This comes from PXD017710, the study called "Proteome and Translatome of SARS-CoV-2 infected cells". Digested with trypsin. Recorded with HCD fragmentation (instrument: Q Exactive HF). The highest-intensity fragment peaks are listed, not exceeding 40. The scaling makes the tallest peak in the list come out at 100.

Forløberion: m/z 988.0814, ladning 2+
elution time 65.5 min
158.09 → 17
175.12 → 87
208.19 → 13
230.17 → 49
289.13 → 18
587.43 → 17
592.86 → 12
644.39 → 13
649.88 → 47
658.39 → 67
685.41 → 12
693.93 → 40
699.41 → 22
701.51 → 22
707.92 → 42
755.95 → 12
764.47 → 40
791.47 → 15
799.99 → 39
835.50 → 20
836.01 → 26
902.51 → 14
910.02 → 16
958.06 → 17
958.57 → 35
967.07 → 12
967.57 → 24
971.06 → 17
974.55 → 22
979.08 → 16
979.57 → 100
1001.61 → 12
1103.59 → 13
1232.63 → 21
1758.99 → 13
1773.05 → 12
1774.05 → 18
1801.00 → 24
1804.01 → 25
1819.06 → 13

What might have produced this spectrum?
[TMT6plex]-K[TMT6plex]REELSNVLAAMR, probability 99%

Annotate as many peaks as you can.
979.57 -> precursor-NH3^2+; 175.12 -> y1; 658.39 -> b7^2+; 230.17 -> tag ion; 649.88 -> b7-NH3^2+; 707.92 -> b8^2+; 764.47 -> b9^2+; 799.99 -> b10^2+; 836.01 -> b11^2+ iso1; 699.41 -> b8-NH3^2+; 974.55 -> y9; 1232.63 -> y11; 835.50 -> b11^2+; 289.13 -> y2-NH3; 587.43 -> b1; 158.09 -> y1-NH3; 979.08 -> precursor-H2O^2+; 791.47 -> b10-NH3^2+; 1103.59 -> y10; 755.95 -> b9-NH3^2+; 1001.61 -> b4; 592.86 -> b6-NH3^2+

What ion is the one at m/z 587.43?
At m/z 587.43: b1, corresponding to the first residue (K), charge 1+.

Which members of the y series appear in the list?
y1, y9, y10 and y11.